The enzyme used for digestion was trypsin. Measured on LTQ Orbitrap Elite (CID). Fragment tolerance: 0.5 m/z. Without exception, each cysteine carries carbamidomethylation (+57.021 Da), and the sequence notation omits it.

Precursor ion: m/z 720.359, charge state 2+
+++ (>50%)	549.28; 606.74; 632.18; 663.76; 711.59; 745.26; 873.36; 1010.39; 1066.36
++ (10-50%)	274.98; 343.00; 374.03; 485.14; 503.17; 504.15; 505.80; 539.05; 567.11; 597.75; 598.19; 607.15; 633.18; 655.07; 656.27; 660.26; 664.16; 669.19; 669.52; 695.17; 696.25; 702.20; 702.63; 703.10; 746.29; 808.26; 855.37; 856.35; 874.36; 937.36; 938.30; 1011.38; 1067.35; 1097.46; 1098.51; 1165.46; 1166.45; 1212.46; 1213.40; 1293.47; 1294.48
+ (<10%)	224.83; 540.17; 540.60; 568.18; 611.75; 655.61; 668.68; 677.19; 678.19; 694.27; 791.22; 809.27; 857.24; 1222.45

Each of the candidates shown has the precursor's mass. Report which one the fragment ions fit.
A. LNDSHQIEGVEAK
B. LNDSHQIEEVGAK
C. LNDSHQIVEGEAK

The answer is LNDSHQIEEVGAK, option B. For the b and y ions, the match counts are 19 for A, 23 for B and 17 for C.

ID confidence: near certain
Peak annotations: 711.59 precursor-H2O++, 606.74 y11++, 549.28 y10++, 873.36 y8, 745.26 y7, 632.18 y6, 663.76 y12++, 1066.36 b9, 1010.39 y9, 695.17 b6, 1165.46 b10, 374.03 y4, 808.26 b7, 874.36 y8 isotope, 1067.35 b9 isotope, 274.98 y3, 503.17 y5, 1293.47 b12, 937.36 b8, 505.80 y9++, 567.11 b5, 1097.46 y10, 1011.38 y9 isotope, 1166.45 b10 isotope, 746.29 y7 isotope, 1212.46 y11, 1294.48 b12 isotope, 539.05 a5, 855.37 y8-H2O, 633.18 y6 isotope, 696.25 b6 isotope, 1213.40 y11 isotope, 504.15 y5 isotope, 1098.51 y10 isotope, 938.30 b8 isotope, 343.00 b3, 485.14 y5-H2O, 809.27 b7 isotope, 677.19 b6-H2O, 791.22 b7-NH3, 611.75 b11++, 1222.45 b11, 568.18 b5 isotope